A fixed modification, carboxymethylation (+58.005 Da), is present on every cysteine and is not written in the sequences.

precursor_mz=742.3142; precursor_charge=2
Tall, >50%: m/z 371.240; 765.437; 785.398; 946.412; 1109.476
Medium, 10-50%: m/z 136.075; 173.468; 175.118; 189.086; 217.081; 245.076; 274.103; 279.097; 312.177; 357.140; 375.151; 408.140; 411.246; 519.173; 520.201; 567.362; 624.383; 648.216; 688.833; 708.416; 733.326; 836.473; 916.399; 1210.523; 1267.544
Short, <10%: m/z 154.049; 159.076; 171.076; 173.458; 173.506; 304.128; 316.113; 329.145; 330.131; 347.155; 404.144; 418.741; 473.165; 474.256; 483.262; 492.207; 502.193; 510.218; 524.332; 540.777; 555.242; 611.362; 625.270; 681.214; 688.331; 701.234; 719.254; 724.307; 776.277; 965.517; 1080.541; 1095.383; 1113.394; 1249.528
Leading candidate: SEGTYCCGPVPVR
Match confidence: high
Mods: only the fixed ones; Chemical formula: C61H94N16O23S2; Mass error: +1.3 ppm; Matched intensity: 57%; Backbone bonds with an ion: 9 of 12; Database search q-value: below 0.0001; Stretches of unproven order: S1-E2, P9-V10, P11-V12
Matched peaks: 175.118: y1, 371.240: y3, 567.362: y5, 624.383: y6, 785.398: y7, 946.412: y8, 1109.476: y9, 555.242: y9++, 1210.523: y10, 1267.544: y11, 217.081: b2, 274.103: b3, 375.151: b4, 1113.394: b10, 1249.528: y11-H2O, 625.270: y11-H2O++, 357.140: b4-H2O, 520.201: b5-H2O, 681.214: b6-H2O, 1095.383: b10-H2O, 189.086: a2, 347.155: a4, 159.076: internal GT, 136.075: Y immonium

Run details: The sample derives from Sus scrofa. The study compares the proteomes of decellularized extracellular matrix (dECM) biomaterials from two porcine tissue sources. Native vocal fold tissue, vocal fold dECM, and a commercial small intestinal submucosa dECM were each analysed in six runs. Digestion of the proteins employed trypsin. The mass spectrometer used for acquisition was Orbitrap Fusion.